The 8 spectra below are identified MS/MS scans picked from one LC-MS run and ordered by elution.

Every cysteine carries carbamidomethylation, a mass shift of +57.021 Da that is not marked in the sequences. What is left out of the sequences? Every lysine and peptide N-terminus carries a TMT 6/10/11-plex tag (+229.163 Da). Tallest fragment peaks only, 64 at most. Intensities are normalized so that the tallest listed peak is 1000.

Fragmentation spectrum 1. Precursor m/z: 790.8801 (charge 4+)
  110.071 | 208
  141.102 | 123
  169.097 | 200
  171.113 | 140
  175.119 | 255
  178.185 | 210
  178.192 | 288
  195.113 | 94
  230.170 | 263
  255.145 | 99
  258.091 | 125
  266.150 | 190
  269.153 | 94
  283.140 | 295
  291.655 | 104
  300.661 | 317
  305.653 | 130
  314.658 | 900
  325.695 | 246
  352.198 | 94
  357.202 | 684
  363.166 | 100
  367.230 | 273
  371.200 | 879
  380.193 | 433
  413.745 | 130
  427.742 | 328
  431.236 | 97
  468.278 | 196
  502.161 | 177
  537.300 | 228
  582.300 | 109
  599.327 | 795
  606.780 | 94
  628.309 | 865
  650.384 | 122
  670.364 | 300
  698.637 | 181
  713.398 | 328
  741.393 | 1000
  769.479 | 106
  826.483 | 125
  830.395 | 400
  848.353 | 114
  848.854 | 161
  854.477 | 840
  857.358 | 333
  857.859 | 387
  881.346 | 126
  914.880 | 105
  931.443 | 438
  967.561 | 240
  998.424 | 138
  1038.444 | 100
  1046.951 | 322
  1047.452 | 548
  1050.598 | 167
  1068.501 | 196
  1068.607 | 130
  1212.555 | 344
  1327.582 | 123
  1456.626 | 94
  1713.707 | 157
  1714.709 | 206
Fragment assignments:
* 175.119 = y1
* 431.236 = y4
* 599.327 = y6
* 670.364 = y7
* 830.395 = y8
* 931.443 = y9
* 1068.501 = y10
* 1212.555 = y12
* 606.780 = y12++
* 1327.582 = y13
* 1456.626 = y14
* 1713.707 = y16
* 857.358 = y16++
* 998.424 = y19++
* 1046.951 = y20++
* 367.230 = b1
* 468.278 = b2
* 628.309 = b3
* 314.658 = b3++
* 741.393 = b4
* 371.200 = b4++
* 854.477 = b5
* 427.742 = b5++
* 967.561 = b6
* 1068.607 = b7
* 582.300 = y6-NH3
* 291.655 = y6-NH3++
* 848.353 = y16-H2O++
* 1038.444 = y20-NH3++
* 305.653 = b3-H2O++
* 1050.598 = b7-H2O
* 713.398 = a4
* 826.483 = a5
* 141.102 = int PA-CO
* 169.097 = int PA
* 195.113 = int PP
* 258.091 = int PC
* 266.150 = int PPA
* 283.140 = int PAN
* 380.193 = int PPAN
* 502.161 = int PCED
* 110.071 = immonium H
* 230.170 = tag ion
* 848.854 = y16-H2O++ M+1
* 857.859 = y16++ M+1
* 1047.452 = y20++ M+1
* 1714.709 = y16 M+1
Assignment: HTCILITPPANPCEDGSHTCAPAGQAR 99%
Calculated mass: 3159.4851 Da
Taxon: Homo sapiens

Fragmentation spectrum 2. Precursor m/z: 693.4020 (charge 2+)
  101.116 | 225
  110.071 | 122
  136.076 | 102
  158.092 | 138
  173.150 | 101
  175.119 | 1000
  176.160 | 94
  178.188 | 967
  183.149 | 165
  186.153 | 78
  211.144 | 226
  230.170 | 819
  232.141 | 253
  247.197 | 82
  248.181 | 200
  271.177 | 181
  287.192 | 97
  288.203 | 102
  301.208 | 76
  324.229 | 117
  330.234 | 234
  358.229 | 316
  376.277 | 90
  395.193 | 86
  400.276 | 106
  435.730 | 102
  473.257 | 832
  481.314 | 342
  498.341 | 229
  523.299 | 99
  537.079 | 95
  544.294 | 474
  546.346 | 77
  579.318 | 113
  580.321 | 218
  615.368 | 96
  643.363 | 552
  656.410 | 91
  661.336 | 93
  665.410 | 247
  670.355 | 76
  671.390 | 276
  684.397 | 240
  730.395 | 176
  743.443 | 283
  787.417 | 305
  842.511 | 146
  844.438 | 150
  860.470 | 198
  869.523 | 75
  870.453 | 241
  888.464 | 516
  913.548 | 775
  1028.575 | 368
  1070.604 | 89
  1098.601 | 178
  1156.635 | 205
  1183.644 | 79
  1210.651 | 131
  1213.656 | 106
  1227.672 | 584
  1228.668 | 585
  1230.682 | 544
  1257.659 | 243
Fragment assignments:
* 175.119 = y1
* 288.203 = y2
* 498.341 = y4
* 656.410 = y6
* 743.443 = y7
* 842.511 = y8
* 913.548 = y9
* 1028.575 = y10
* 358.229 = b1
* 473.257 = b2
* 544.294 = b3
* 643.363 = b4
* 730.395 = b5
* 787.417 = b6
* 888.464 = b7
* 1098.601 = b9
* 158.092 = y1-NH3
* 271.177 = y2-NH3
* 481.314 = y4-NH3
* 870.453 = b7-H2O
* 330.234 = a1
* 615.368 = a4
* 860.470 = a7
* 1070.604 = a9
* 684.397 = precursor-H2O++
* 183.149 = int PL-CO
* 211.144 = int PL
* 324.229 = int PLL
* 230.170 = tag ion
Assignment: QDAVSGTPLLR 99%
Calculated mass: 1384.7877 Da
Taxon: Homo sapiens

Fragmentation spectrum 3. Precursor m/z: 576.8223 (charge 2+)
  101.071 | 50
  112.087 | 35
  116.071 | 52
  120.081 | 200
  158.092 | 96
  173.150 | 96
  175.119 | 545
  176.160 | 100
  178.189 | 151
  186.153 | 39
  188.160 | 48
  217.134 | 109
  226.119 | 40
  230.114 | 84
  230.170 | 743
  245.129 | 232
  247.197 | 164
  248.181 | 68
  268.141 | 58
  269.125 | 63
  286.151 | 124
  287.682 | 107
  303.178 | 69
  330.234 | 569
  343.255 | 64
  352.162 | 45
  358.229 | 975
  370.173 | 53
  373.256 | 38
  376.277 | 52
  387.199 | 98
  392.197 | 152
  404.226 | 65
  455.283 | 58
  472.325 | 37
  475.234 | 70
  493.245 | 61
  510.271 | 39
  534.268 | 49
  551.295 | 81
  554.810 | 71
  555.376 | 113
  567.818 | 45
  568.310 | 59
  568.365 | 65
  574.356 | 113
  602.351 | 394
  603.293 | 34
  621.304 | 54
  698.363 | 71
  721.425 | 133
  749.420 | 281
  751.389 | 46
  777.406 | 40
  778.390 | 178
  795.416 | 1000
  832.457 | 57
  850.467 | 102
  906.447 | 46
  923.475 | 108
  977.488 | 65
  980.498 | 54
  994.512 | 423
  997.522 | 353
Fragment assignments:
* 175.119 = y1
* 303.178 = y2
* 404.226 = y3
* 551.295 = y4
* 698.363 = y5
* 795.416 = y6
* 358.229 = b1
* 455.283 = b2
* 602.351 = b3
* 749.420 = b4
* 850.467 = b5
* 158.092 = y1-NH3
* 286.151 = y2-NH3
* 387.199 = y3-NH3
* 534.268 = y4-NH3
* 777.406 = y6-H2O
* 778.390 = y6-NH3
* 832.457 = b5-H2O
* 330.234 = a1
* 574.356 = a3
* 721.425 = a4
* 567.818 = precursor-H2O++
* 568.310 = precursor-NH3++
* 217.134 = int PF-CO
* 230.114 = int TQ
* 245.129 = int PF
* 392.197 = int PFF
* 493.245 = int PFFT
* 621.304 = int PFFTQ
* 101.071 = immonium Q
* 112.087 = immonium R-NH3
* 120.081 = immonium F
* 230.170 = tag ion
Assignment: QPFFTQR 99%
Calculated mass: 1151.6290 Da
Taxon: Homo sapiens

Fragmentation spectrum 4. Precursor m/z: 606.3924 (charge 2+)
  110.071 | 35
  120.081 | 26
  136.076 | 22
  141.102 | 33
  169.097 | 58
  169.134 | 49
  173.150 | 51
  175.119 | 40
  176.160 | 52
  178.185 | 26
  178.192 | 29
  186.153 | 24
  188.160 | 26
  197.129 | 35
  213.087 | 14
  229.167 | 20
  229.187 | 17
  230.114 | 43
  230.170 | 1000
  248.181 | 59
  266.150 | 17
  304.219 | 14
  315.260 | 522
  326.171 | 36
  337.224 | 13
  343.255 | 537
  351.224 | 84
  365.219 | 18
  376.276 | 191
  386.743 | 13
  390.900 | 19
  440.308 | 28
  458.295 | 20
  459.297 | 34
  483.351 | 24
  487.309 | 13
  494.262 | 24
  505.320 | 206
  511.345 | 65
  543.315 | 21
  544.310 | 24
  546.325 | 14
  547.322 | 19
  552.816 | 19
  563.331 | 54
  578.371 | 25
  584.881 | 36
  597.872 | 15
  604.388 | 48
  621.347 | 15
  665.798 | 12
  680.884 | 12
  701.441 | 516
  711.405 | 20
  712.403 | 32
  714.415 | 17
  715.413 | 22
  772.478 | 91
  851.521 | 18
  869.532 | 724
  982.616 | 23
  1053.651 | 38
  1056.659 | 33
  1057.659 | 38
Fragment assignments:
* 376.276 = y1
* 505.320 = y2
* 604.388 = y3
* 701.441 = y4
* 351.224 = y4++
* 772.478 = y5
* 386.743 = y5++
* 869.532 = y6
* 343.255 = b1
* 440.308 = b2
* 511.345 = b3
* 487.309 = y2-H2O
* 851.521 = y6-H2O
* 315.260 = a1
* 483.351 = a3
* 141.102 = int PA-CO
* 169.097 = int PA
* 169.134 = int PV-CO
* 197.129 = int PV
* 266.150 = int PAP
* 326.171 = int PVE
* 365.219 = int PAPV
* 494.262 = int PAPVE
* 230.170 = tag ion
Assignment: IPAPVEK 99%
Calculated mass: 1210.7691 Da
Taxon: Homo sapiens

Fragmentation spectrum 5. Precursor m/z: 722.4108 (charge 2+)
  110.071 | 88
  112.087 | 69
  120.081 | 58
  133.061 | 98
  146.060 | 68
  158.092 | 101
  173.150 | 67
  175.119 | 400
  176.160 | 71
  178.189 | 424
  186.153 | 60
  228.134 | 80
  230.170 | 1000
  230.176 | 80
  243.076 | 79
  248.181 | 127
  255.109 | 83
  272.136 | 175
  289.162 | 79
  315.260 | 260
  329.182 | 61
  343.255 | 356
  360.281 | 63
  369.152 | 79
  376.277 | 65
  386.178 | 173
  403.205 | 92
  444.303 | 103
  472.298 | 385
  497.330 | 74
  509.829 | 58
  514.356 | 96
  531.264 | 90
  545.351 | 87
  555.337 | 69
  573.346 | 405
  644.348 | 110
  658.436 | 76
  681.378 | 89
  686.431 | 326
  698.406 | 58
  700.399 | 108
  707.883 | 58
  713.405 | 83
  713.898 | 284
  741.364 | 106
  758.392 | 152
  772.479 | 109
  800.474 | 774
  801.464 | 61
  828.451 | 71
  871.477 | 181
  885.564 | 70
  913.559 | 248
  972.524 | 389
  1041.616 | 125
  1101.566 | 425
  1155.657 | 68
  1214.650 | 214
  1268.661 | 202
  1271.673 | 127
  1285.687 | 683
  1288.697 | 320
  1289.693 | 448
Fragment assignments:
* 175.119 = y1
* 289.162 = y2
* 403.205 = y3
* 531.264 = y4
* 644.348 = y5
* 758.392 = y6
* 871.477 = y7
* 972.524 = y8
* 1101.566 = y9
* 343.255 = b1
* 472.298 = b2
* 573.346 = b3
* 686.431 = b4
* 800.474 = b5
* 913.559 = b6
* 1041.616 = b7
* 1155.657 = b8
* 158.092 = y1-NH3
* 272.136 = y2-NH3
* 386.178 = y3-NH3
* 741.364 = y6-NH3
* 555.337 = b3-H2O
* 315.260 = a1
* 444.303 = a2
* 545.351 = a3
* 658.436 = a4
* 772.479 = a5
* 885.564 = a6
* 713.405 = precursor-H2O++
* 713.898 = precursor-NH3++
* 228.134 = int LN
* 329.182 = int TLN
* 112.087 = immonium R-NH3
* 230.170 = tag ion
Assignment: LETLNLQNNR 99%
Calculated mass: 1442.8044 Da
Taxon: Homo sapiens

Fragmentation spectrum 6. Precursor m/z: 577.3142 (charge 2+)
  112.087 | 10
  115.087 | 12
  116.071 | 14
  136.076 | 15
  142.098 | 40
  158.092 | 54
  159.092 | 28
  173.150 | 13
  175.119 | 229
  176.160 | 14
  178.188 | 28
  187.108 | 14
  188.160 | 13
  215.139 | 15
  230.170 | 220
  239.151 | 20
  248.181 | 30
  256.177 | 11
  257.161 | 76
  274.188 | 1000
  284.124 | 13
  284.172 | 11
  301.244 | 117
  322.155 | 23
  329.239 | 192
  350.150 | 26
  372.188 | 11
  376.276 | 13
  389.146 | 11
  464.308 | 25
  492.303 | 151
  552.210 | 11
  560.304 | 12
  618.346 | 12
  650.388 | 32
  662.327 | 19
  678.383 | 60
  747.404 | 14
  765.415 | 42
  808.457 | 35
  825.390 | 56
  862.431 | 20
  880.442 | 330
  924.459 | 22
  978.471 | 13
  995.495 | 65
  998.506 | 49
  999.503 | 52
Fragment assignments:
* 175.119 = y1
* 274.188 = y2
* 662.327 = y5
* 825.390 = y6
* 329.239 = b1
* 492.303 = b2
* 678.383 = b3
* 765.415 = b4
* 880.442 = b5
* 158.092 = y1-NH3
* 256.177 = y2-H2O
* 257.161 = y2-NH3
* 372.188 = y3-NH3
* 747.404 = b4-H2O
* 862.431 = b5-H2O
* 301.244 = a1
* 464.308 = a2
* 650.388 = a3
* 322.155 = int YW-CO
* 350.150 = int YW
* 389.146 = int WSD
* 552.210 = int YWSD
* 112.087 = immonium R-NH3
* 136.076 = immonium Y
* 159.092 = immonium W
* 230.170 = tag ion
Assignment: VYWSDVR 99%
Calculated mass: 1152.6130 Da
Taxon: Homo sapiens

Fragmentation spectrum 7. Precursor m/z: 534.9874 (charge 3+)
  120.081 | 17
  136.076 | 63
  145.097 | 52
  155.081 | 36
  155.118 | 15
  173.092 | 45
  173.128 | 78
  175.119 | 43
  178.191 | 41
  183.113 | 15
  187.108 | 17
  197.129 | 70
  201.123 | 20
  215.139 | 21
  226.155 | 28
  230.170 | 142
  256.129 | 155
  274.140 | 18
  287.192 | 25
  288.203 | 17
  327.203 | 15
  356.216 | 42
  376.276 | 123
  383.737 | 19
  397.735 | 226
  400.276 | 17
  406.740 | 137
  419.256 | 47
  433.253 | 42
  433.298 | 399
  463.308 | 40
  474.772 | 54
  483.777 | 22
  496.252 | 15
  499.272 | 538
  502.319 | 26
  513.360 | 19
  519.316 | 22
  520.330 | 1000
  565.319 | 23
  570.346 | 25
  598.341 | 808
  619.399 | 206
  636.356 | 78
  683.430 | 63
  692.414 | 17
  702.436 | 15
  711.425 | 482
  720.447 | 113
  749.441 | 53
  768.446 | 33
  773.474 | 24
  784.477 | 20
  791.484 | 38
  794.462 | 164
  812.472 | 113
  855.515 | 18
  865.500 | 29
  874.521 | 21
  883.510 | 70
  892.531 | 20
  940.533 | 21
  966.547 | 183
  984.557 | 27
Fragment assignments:
* 376.276 = y1
* 433.298 = y2
* 520.330 = y3
* 619.399 = y4
* 720.447 = y5
* 791.484 = y6
* 892.531 = y7
* 287.192 = b1
* 499.272 = b3
* 598.341 = b4
* 711.425 = b5
* 812.472 = b6
* 883.510 = b7
* 984.557 = b8
* 502.319 = y3-H2O
* 702.436 = y5-H2O
* 773.474 = y6-H2O
* 874.521 = y7-H2O
* 794.462 = b6-H2O
* 865.500 = b7-H2O
* 966.547 = b8-H2O
* 570.346 = a4
* 683.430 = a5
* 784.477 = a6
* 855.515 = a7
* 145.097 = int TA-CO
* 155.081 = int TA-H2O
* 173.092 = int TA
* 173.128 = int TV-CO
* 183.113 = int TV-H2O
* 187.108 = int VS
* 197.129 = int LT-H2O
* 201.123 = int TV
* 215.139 = int LT
* 256.129 = int TAT-H2O
* 274.140 = int TAT
* 230.170 = tag ion
Assignment: GPDVLTATVSGK 99%
Calculated mass: 1601.9394 Da
Taxon: Homo sapiens

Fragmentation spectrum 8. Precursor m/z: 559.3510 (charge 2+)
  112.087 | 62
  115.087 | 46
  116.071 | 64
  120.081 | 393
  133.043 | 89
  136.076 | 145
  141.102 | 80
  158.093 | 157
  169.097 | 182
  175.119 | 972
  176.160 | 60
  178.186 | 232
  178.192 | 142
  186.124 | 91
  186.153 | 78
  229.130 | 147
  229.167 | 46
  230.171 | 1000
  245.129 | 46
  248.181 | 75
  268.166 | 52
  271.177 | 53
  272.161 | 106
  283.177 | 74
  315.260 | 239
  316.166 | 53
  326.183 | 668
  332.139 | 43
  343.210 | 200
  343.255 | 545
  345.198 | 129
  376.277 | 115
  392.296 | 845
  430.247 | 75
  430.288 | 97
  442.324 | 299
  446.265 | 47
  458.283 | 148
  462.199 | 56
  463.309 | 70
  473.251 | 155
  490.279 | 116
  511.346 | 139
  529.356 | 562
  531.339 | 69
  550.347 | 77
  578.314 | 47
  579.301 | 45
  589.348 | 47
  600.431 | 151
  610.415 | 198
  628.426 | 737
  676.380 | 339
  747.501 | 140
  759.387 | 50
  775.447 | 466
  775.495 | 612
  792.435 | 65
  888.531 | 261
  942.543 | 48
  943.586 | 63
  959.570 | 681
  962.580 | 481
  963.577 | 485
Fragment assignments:
* 175.119 = y1
* 343.210 = y3
* 490.279 = y4
* 589.348 = y5
* 676.380 = y6
* 775.447 = y7
* 343.255 = b1
* 442.324 = b2
* 529.356 = b3
* 628.426 = b4
* 775.495 = b5
* 943.586 = b7
* 158.093 = y1-NH3
* 229.130 = y2-NH3
* 326.183 = y3-NH3
* 473.251 = y4-NH3
* 511.346 = b3-H2O
* 610.415 = b4-H2O
* 315.260 = a1
* 600.431 = a4
* 747.501 = a5
* 550.347 = precursor-H2O++
* 141.102 = int PA-CO
* 169.097 = int PA
* 245.129 = int FP
* 316.166 = int FPA
* 112.087 = immonium R-NH3
* 120.081 = immonium F
* 230.171 = tag ion
Assignment: LVSVFPAR 99%
Calculated mass: 1116.6858 Da
Taxon: Homo sapiens

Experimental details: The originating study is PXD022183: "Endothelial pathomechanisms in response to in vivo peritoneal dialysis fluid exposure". Sample from Homo sapiens. The protease here was trypsin. Spectra were acquired by HCD fragmentation; the instrument was Q Exactive.